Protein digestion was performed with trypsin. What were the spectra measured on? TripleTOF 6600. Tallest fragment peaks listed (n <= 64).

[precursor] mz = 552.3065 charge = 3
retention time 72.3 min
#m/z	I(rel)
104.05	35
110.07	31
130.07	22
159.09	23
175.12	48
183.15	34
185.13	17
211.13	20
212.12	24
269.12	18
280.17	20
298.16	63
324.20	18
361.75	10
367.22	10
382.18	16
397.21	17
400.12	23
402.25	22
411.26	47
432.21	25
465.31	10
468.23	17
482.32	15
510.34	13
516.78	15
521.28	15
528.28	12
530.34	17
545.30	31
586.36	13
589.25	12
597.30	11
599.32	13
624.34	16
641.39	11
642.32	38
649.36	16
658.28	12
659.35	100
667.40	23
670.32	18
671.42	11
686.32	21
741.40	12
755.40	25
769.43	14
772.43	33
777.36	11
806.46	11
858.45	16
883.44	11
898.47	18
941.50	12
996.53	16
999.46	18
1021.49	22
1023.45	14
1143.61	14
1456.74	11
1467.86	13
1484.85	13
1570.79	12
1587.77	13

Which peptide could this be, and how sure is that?
SPILVGGQMLNLQER
Confidence: 0.90

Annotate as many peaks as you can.
104.05 immonium M; 175.12 y1; 411.26 b4; 432.21 y3; 510.34 b5; 528.28 y4-NH3; 545.30 y4; 642.32 y5-NH3; 659.35 y5; 755.40 y6-NH3; 772.43 y6

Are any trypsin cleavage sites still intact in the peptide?
None.

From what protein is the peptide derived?
Uncharacterized protein (Cgl2882, Q8NLQ7), residues 296 to 310.